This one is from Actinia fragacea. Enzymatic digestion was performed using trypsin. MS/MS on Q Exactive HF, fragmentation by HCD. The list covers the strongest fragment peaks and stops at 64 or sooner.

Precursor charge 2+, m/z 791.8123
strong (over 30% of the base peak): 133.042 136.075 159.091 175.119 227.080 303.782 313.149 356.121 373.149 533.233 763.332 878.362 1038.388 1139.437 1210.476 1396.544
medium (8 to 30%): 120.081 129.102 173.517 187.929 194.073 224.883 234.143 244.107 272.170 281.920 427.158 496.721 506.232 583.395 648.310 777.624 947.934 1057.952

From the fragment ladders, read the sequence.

The 2+ precursor at m/z 791.8123 corresponds to a neutral mass of 1581.610 Da.

y series read C-terminus first; origin at water plus a proton (19.018):
y1 175.119: +156.101 = R
y? 648.310: +473.191 = residues not identified by this step
y? 763.332: +115.022 = D
y? 878.362: +115.030 = a mass that would fit D
y? 1038.388: +160.026 = C(+57.02)
y? 1139.437: +101.049 = T
y? 1210.476: +71.039 = A
y? 1396.544: +186.068 = possibly W, or A + D, or E + G (order not shown)
Remainder from the last y ion to MH+: 186.07 = W

Reading the b ions from the N-terminus, with a proton (1.007) as the start:
b2 244.107: +243.100 = possibly D + Q, or E + N, or G + W (order not shown)
b3 373.149: +129.042 = E

Given the precursor mass, the b ion at 244.107 and the y ion at 1396.544 break bonds that are 57.03 apart: G

Partial sequence: WGEATC[Carbamidomethyl][115.030]D[473.191]R.

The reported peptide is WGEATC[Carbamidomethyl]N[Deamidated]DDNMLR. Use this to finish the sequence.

115.030: N[Deamidated], 115.027 by calculation
473.191: DNML, 473.194 by calculation
Its calculated mass is 1581.619 Da, and the precursor gives 1581.610.

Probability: 99%
Peaks accounted for:
133.04  Imm-C(cam)
159.09  Imm-W
175.12  y1
244.11  b2
373.15  b3
648.31  y5
763.33  y6
878.36  y7
1038.39  y8
1139.44  y9
1210.48  y10
1396.54  y12